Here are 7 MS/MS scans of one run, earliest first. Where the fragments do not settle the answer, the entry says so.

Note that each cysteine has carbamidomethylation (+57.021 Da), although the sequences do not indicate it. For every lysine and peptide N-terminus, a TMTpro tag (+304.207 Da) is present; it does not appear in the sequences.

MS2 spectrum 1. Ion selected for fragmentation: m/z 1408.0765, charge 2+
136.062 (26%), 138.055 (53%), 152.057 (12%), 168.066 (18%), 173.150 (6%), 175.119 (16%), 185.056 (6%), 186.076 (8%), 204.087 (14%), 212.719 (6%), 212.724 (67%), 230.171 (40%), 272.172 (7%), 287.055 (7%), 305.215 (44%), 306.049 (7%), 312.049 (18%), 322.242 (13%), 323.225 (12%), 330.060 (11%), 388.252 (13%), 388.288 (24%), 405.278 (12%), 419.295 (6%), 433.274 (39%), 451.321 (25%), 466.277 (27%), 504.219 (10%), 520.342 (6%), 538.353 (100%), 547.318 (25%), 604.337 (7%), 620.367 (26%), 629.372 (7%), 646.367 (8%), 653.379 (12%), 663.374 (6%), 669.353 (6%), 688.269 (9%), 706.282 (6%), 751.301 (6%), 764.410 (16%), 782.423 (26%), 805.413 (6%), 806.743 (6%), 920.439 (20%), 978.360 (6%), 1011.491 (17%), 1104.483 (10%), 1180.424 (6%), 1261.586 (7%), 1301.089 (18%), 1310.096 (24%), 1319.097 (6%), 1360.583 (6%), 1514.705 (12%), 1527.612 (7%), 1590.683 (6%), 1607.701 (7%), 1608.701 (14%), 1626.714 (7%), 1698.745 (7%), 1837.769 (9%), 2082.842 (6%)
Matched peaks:
y1 +K: 451.32
y2 +S: 538.35
y3 +D: 653.38
y4 +E: 782.42
y6 +ND: 1011.49
b1 +Q: 433.27
b2 +N: 547.32
b3 +G: 604.34
b5 +SN: 805.41
b6 +D: 920.44
y2-H2O: 520.34
y4-H2O: 764.41
y10-H3PO4: 1514.71
b8-H3PO4: 1104.48
a1: 405.28
whole tag: 305.22
Putative peptide: QNGSNDS(ph)DRYS(ph)DNDEDSK with an M+1 precursor (prob. 90%); else QNGSNDS(ph)DRY(ph)SDNDEDSK with an M+1 precursor (prob. 5%)
Modified residues: phosphorylation on S7 and phosphorylation on S11 | Taxon: Mus musculus

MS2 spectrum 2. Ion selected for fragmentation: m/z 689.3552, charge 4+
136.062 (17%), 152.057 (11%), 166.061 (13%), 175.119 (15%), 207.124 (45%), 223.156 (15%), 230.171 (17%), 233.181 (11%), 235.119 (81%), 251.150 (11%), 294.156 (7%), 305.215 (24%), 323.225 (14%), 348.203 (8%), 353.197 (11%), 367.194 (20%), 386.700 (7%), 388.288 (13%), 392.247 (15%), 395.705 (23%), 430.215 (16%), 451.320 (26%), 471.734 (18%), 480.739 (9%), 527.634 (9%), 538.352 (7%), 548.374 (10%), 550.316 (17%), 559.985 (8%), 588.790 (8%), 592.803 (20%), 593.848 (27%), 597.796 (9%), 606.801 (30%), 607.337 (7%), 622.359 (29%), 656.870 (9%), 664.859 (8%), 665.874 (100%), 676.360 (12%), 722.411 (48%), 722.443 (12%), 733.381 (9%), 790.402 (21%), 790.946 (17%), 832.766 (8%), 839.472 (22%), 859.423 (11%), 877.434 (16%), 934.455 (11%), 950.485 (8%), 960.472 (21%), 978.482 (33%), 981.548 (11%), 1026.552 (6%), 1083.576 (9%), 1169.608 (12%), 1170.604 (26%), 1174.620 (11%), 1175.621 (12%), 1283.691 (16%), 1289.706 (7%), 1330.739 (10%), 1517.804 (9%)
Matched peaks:
y1 +K: 451.32
y2 +S: 538.35
y4 +PS: 722.44
y9++: 593.85
y10++ +G: 622.36
y11 +S: 1330.74
y11++: 665.87
y12++ +I: 722.41
y13++ +H: 790.95
y13+++: 527.63
y14++ +P: 839.47
y14+++: 559.99
b1 +S: 392.25
b3 +GT: 550.32
b4 +G: 607.34
y11-H2O++: 656.87
b5-H3PO4: 676.36
b6-H3PO4: 733.38
b7-H3PO4: 790.40
b8-H3PO4: 877.43
b9-H3PO4: 978.48
b11-H3PO4++: 606.80
internal-PH-CO: 207.12
internal-HI-CO: 223.16
internal-PH: 235.12
internal-HI: 251.15
internal-PHI: 348.20
whole tag: 305.22
Putative peptide: SGTGS(ph)GGSTPHISGPGPGRPSSK with an M+1 precursor (prob. 98%)
Modified residues: phosphorylation on S5 | Taxon: Mus musculus

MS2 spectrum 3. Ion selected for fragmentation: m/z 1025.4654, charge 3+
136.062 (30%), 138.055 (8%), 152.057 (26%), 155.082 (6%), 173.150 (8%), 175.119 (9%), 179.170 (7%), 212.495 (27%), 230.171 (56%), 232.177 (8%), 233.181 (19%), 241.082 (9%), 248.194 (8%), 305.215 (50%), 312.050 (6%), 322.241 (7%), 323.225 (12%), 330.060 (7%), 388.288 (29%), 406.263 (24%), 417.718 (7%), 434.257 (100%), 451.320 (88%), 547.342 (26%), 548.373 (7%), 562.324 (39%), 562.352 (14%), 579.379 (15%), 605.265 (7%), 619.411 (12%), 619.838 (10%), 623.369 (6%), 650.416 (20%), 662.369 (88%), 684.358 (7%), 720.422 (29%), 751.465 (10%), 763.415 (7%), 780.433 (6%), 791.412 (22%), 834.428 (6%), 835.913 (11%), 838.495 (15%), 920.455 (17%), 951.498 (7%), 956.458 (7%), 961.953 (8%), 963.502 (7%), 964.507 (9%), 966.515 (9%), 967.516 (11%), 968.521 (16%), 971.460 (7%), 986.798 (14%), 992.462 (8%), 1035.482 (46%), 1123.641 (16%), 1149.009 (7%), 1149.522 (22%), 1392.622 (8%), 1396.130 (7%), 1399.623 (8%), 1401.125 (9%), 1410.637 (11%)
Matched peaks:
y1 +K: 451.32
y2 +Q: 579.38
y3 +A: 650.42
y4 +T: 751.47
y5 +S: 838.50
y7 +RE: 1123.64
y7++: 562.32
y8++ +D: 619.84
y9++ +E: 684.36
y12++ +SSE: 835.91
b1 +E: 434.26
b2 +L: 547.34
b3 +D: 662.37
b4 +E: 791.41
b5 +E: 920.46
b6 +D: 1035.48
b7 +N: 1149.52
y2-NH3: 562.35
b10-H3PO4: 1392.62
a1: 406.26
a4: 763.42
parent-H3PO4+++: 992.46
whole tag: 305.22
Putative peptide: ELDEEDNSS(ph)SSEEDRESTAQK with an M+1 precursor (prob. 55%); else ELDEEDNS(ph)SSSEEDRESTAQK with an M+1 precursor (prob. 30%); else ELDEEDNSSS(ph)SEEDRESTAQK with an M+1 precursor (prob. 5%)
Taxon: Mus musculus

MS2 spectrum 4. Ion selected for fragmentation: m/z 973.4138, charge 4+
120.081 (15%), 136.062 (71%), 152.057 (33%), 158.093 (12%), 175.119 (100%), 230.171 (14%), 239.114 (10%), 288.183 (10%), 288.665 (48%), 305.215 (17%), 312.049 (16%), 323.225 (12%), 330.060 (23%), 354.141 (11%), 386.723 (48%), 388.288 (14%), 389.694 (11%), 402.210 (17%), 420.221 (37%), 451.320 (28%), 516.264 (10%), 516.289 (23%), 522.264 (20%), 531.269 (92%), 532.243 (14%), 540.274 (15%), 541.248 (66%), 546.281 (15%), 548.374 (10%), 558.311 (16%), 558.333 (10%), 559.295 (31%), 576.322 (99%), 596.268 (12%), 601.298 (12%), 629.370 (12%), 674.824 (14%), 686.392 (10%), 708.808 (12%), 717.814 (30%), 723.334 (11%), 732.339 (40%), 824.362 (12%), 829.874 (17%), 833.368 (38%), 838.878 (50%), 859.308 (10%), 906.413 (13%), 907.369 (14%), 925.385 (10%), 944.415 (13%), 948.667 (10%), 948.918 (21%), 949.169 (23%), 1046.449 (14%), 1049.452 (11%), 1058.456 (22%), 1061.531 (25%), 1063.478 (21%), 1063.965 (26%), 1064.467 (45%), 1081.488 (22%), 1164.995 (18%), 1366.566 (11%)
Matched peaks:
y1 +R: 175.12
y5: 576.32
y5++: 288.67
y7++ +SD: 389.69
y10 +SSE: 1081.49
y10++: 541.25
y13++ +HTD: 717.81
y15++ +LE: 838.88
y19++: 1063.97
y21++ +SD: 1165.00
b2++ +RN: 288.18
y1-NH3: 158.09
y5-H2O: 558.31
y5-NH3: 559.30
y10-H2O: 1063.48
y10-NH3: 1064.47
y10-H2O++: 532.24
y13-H2O++: 708.81
y15-H2O++: 829.87
b2-NH3: 558.33
b3-NH3: 629.37
b4-NH3: 686.39
b5-H3PO4++: 386.72
b8-H3PO4: 1061.53
b8-H3PO4++: 531.27
b11-H3PO4++: 674.82
b12-H3PO4++: 732.34
b14-H3PO4++: 833.37
b18-H3PO4++: 1058.46
parent-H3PO4++++: 948.67
internal-HT: 239.11
internal-HTD: 354.14
internal-GTSR: 402.21
immonium F: 120.08
whole tag: 305.22
parent-H3PO4++++ M+1: 948.92
parent-H3PO4++++ M+2: 949.17
Putative peptide: RNAGS(ph)SSDGTEDSDFSTDLEHTDSSESDGTSRR with an M+1 precursor (prob. 75%); else RNAGSS(ph)SDGTEDSDFSTDLEHTDSSESDGTSRR with an M+1 precursor (prob. 5%); else anything else (prob. 20%)
Taxon: Mus musculus

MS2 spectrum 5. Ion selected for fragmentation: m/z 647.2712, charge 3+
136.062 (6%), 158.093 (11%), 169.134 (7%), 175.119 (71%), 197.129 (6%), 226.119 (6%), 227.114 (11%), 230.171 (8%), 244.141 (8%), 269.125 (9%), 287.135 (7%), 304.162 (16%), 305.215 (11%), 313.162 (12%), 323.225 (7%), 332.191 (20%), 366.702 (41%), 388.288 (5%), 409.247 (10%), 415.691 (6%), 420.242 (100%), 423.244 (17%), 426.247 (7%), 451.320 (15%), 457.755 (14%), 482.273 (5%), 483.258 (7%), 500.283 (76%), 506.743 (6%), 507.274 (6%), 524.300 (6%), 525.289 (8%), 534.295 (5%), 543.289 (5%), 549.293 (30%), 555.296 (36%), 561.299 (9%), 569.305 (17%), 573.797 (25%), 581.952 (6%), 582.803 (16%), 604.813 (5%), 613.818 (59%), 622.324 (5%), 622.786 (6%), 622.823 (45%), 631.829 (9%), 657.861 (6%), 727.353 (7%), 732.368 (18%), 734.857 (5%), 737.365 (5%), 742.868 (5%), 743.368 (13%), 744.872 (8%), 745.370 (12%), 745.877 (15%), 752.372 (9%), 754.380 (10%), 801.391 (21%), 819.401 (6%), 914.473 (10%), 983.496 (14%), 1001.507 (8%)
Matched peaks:
y1 +R: 175.12
y2 +E: 304.16
y4 +PV: 500.28
b1 +D: 420.24
b2 +S: 507.27
b3++ +R: 332.19
b4++ +S(ph): 415.69
y1-NH3: 158.09
y2-NH3: 287.14
y4-H2O: 482.27
y4-NH3: 483.26
y5-H3PO4: 569.31
y6-H3PO4: 732.37
b4-H3PO4++: 366.70
b5-H3PO4++: 423.24
b6-H3PO4++: 506.74
internal-PV-CO: 169.13
internal-PV: 197.13
internal-SR: 244.14
whole tag: 305.22
Putative peptide: DSRS(ph)LS(ph)YS(ph)PVER (prob. 98%)
Modified residues: phosphorylation on S4, phosphorylation on S6 and phosphorylation on S8 | Taxon: Mus musculus

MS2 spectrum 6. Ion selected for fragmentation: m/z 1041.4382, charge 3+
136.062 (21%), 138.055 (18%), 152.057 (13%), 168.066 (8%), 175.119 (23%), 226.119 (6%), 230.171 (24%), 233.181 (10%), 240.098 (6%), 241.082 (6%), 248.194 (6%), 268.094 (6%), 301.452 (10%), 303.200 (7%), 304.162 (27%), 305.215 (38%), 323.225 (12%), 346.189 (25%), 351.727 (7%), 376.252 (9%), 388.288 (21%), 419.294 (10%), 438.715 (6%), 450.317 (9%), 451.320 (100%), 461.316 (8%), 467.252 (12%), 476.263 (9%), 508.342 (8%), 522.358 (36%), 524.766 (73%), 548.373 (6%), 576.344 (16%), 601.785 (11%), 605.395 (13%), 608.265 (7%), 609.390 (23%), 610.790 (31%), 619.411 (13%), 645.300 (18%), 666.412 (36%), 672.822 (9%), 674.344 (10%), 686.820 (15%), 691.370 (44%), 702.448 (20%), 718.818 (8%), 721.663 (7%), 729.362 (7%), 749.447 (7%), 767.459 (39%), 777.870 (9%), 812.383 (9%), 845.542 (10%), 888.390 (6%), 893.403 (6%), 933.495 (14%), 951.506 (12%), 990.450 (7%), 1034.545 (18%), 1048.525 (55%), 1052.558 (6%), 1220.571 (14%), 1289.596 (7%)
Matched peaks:
y1 +K: 451.32
y2 +A: 522.36
y3 +S: 609.39
y4 +G: 666.41
y5 +T: 767.46
b1 +R: 461.32
b2 +D: 576.34
b3 +D: 691.37
b3++: 346.19
b5 +IE: 933.50
b5++: 467.25
b6 +D: 1048.53
b6++: 524.77
b8 +GD: 1220.57
b8++: 610.79
y5-H2O: 749.45
y7-H3PO4: 951.51
y8-H3PO4: 1052.56
b3-NH3: 674.34
b8-H2O++: 601.79
b9-H3PO4: 1289.60
b9-H3PO4++: 645.30
b10-H3PO4++: 718.82
whole tag: 305.22
Putative peptide: RDDIEDGDS(ph)M(ox)ISS(ph)ATS(ph)DTGSAK (prob. 45%); else RDDIEDGDS(ph)M(ox)IS(ph)SATS(ph)DTGSAK (prob. 40%); else anything else (prob. 15%)
Taxon: Mus musculus

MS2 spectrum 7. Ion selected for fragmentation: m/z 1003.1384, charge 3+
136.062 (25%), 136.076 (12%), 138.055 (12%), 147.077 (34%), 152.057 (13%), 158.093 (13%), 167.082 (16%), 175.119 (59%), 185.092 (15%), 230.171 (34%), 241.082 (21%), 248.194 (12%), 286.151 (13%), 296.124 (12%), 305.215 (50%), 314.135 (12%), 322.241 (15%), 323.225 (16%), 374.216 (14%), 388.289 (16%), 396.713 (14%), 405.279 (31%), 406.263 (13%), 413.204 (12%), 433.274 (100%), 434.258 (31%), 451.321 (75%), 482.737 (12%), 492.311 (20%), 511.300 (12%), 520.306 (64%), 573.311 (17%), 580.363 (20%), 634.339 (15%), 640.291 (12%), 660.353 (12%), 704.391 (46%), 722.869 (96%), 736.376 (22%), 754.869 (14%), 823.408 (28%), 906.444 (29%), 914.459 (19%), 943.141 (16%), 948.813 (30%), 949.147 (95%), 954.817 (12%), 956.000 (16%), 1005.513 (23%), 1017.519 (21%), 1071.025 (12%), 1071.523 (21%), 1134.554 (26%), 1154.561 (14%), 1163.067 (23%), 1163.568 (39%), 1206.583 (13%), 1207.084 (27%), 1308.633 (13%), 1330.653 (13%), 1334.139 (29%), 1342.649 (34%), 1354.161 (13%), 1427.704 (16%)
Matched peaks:
y1 +R: 175.12
y3 +AQ: 374.22
y5 +AQ: 573.31
y6 +Y: 736.38
y7 +S: 823.41
y13++: 754.87
b1 +Q: 433.27
b2 +S: 520.31
b4 +PS: 704.39
b7 +PSE: 1017.52
y1-NH3: 158.09
y2-NH3: 286.15
y8-CH4SO: 906.44
y9-CH4SO: 1005.51
y10-CH4SO: 1134.55
y13-CH4SO++: 722.87
a1: 405.28
a2: 492.31
internal-PSE-H2O: 296.12
internal-PSE: 314.14
internal-PSEV: 413.20
immonium Y: 136.08
whole tag: 305.22
Putative peptide: QSPSPSEVSQS(ph)PGREVM(ox)SYAQAQR with an M+1 precursor (prob. 45%); else QSPSPSEVS(ph)QSPGREVM(ox)SYAQAQR with an M+1 precursor (prob. 20%); else QSPSPSEVS(ph)QSP(ox)GREVMSYAQAQR with an M+1 precursor (prob. 15%); else QSPSPS(ph)EVSQSPGREVM(ox)SYAQAQR with an M+1 precursor (prob. 5%)
Taxon: Mus musculus

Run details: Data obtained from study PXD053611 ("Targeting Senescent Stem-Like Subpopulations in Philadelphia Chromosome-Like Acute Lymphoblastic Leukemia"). Sample: Mus musculus. Recorded for this sample: run type: fraction series; material: leukemia cells from xenograft; health: CRLF2-rearranged Ph-like B-cell acute lymphoblastic leukemia; treatment: ruxolitinib in vivo; extract: TiO2 phosphopeptide enrichment; mixed channels: ruxolitinib 0, 3, 7, 28, 56 days in two xenograft models; fraction: 4. The protease used was trypsin. Tandem mass spectra were obtained on Q Exactive HF by means of HCD fragmentation.